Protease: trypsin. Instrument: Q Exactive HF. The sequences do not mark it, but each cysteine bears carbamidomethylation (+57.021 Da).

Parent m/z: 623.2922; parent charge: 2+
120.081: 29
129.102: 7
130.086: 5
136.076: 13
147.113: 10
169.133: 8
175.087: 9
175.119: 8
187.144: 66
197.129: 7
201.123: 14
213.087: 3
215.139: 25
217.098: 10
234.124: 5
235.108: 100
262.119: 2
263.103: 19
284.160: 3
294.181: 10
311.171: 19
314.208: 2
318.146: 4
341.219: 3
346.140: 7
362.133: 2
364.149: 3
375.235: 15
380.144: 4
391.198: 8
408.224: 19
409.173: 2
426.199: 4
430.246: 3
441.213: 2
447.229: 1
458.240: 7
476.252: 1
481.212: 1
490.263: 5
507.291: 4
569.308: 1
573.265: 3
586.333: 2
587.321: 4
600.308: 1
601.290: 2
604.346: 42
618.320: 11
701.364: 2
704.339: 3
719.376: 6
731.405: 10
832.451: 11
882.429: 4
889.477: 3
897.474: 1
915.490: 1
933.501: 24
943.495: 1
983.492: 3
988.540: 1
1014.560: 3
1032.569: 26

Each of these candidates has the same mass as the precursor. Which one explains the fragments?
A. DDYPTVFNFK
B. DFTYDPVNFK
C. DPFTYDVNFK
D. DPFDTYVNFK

B, peptide DFTYDPVNFK.

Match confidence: 0.99
Ions assigned: 147.11: y1; 294.18: y2; 408.22: y3; 507.29: y4; 604.35: y5; 719.38: y6; 882.43: y7; 983.49: y8; 263.10: b2; 364.15: b3; 129.10: y1-H2O; 130.09: y1-NH3; 391.20: y3-NH3; 490.26: y4-NH3; 587.32: y5-NH3; 701.36: y6-H2O; 346.14: b3-H2O; 235.11: a2; 169.13: PV-CO internal; 197.13: PV internal; 213.09: DP internal; 234.12: NF-CO internal; 262.12: NF internal; 311.17: PVN internal; 362.13: TYD-H2O internal; 380.14: TYD internal; 426.20: DPVN internal; 458.24: PVNF internal; 120.08: immonium F; 136.08: immonium Y